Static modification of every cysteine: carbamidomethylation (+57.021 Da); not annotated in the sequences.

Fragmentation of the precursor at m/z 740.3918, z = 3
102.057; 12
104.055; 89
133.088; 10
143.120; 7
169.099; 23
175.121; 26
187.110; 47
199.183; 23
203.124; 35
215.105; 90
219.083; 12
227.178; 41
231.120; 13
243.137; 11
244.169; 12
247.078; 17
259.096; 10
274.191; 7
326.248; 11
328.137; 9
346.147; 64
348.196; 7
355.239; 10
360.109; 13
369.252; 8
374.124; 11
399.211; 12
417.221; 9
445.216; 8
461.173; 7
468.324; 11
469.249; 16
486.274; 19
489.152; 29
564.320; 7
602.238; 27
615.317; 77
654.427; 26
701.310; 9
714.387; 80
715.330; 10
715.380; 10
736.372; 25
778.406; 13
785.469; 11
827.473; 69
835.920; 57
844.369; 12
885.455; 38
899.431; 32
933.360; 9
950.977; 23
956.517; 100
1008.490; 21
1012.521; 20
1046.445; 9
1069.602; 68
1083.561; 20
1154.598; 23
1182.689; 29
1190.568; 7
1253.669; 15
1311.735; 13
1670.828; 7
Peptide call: EEFEKIDAVEMLMPSLLPK
Reliability: very likely
Mods: none
Molecular formula: C100H163N21O31S2
Theoretical neutral mass: 2218.1265 Da
Mass error: +12.2 ppm
Intensity explained: 10%
Source protein: Proline--tRNA ligase (proS, A0AAW9JR97)
Measured neutral mass: 2218.154 Da
Residues the ladder does not order: F3-E10, M11-L12, P14-L17, P18-K19
Peak identities: 102.057 a_1 | 104.055 immonium M | 244.169 y_2 | 259.096 b_2 | 654.427 y_6 | 785.469 y_7 | 1190.568 b_10
Likely also present: ILVAAIYGDLFER (2+), giving 175.121 y_1 | 227.178 b_2 | 326.248 b_3 | 468.324 b_5 | 564.320 y_4 | 736.372 y_6 | 899.431 y_7 | 1012.521 y_8 | 1083.561 y_9 | 1154.598 y_10 | 1253.669 y_11

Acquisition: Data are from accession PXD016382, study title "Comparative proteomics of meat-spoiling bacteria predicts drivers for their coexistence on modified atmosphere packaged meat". Recorded for this sample: material: bacterial cells; medium: meat simulation medium; time: exponential growth phase. Protein cleavage by trypsin. The instrument was Q Exactive HF-X, and the fragmentation method was HCD.